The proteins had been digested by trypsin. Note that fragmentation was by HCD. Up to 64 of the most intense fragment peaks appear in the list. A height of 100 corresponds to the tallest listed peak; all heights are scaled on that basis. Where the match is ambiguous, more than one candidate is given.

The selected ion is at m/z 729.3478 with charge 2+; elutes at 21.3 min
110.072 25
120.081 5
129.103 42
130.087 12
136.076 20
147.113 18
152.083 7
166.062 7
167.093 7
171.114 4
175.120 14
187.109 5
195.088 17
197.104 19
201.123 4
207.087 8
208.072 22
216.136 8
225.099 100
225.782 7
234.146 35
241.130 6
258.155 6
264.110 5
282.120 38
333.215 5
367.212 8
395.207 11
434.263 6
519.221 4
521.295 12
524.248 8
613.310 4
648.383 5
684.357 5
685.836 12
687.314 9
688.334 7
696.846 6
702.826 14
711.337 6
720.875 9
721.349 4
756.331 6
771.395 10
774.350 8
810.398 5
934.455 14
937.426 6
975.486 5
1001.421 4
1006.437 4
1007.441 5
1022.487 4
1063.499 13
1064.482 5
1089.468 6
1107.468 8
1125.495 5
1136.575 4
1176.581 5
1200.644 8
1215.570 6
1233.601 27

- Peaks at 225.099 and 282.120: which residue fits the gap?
  Subtraction gives 57.021, which matches the residue mass of glycine (G) (57.021).

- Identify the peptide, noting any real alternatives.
  SHGIEYSYSTVSK
Certainty: very strong
Could also be: none found

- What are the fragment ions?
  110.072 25 imm H
120.081 5 none
129.103 42 y1-H2O
130.087 12 y1-NH3
136.076 20 imm Y
147.113 18 y1
152.083 7 none
166.062 7 none
167.093 7 int. HG-CO
171.114 4 int. GI
175.120 14 none
187.109 5 int. VS
195.088 17 int. HG
197.104 19 a2
201.123 4 int. TV
207.087 8 b2-H2O
208.072 22 none
216.136 8 y2-H2O
225.099 100 b2
225.782 7 none
234.146 35 y2
241.130 6 none
258.155 6 none
264.110 5 b3-H2O
282.120 38 b3
333.215 5 y3
367.212 8 a4
395.207 11 b4
434.263 6 y4
519.221 4 none
521.295 12 y5
524.248 8 b5
613.310 4 none
648.383 5 none
684.357 5 y6
685.836 12 y12²⁺
687.314 9 b6
688.334 7 none
696.846 6 none
702.826 14 none
711.337 6 none
720.875 9 none
721.349 4 none
756.331 6 b7-H2O
771.395 10 y7
774.350 8 b7
810.398 5 none
934.455 14 y8
937.426 6 none
975.486 5 none
1001.421 4 none
1006.437 4 b9-H2O
1007.441 5 none
1022.487 4 none
1063.499 13 y9
1064.482 5 none
1089.468 6 none
1107.468 8 b10-H2O
1125.495 5 b10
1136.575 4 none
1176.581 5 y10
1200.644 8 none
1215.570 6 none
1233.601 27 y11